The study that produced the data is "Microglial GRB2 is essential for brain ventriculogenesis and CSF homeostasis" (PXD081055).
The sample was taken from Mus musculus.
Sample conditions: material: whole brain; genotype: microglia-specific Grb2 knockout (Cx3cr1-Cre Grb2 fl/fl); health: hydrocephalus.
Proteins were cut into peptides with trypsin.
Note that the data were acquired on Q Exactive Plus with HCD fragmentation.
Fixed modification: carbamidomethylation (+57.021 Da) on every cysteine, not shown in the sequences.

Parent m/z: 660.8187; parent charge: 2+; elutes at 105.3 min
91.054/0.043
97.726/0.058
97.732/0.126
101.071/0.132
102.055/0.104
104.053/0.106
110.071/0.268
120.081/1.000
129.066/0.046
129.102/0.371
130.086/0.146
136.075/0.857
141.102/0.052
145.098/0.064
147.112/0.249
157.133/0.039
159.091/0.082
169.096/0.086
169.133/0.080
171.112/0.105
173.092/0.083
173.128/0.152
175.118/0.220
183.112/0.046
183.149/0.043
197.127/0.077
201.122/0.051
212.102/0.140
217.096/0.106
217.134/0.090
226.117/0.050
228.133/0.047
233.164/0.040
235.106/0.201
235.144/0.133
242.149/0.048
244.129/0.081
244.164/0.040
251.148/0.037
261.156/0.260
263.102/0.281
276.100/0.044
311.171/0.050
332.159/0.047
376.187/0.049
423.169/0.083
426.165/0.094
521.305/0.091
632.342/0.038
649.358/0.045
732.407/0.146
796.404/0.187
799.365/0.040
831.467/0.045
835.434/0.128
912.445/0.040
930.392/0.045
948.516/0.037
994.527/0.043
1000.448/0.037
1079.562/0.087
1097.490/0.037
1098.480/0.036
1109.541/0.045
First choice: FDYVM(ox)QFLNK (prob. 0.99)
Modifications: oxidation on M5
Theoretical neutral mass: 1319.6220 Da
Precursor error: +0.6 ppm
Backbone bonds with an ion: 7 of 9
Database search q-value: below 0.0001
Protein: Glutaminase kidney isoform, mitochondrial (Gls, D3Z7P3)
Residues: 360-369
Organism: Mus musculus
Measured neutral mass: 1319.623 Da
Marked peaks: imm Q 101.071, imm M 104.053, imm F 120.081, y1-H2O 129.102, y1-NH3 130.086, imm Y 136.075, y1 147.112, int LN 228.133, a2 235.106, y2-NH3 244.129, y2 261.156, b2 263.102, int M(ox)Q 276.100, int M(ox)QF 423.169, b3 426.165, y4 521.305, y5-NH3 632.342, y5 649.358, y6-CH4SO 732.407, y6 796.404, y7-CH4SO 831.467, y8-CH4SO 994.527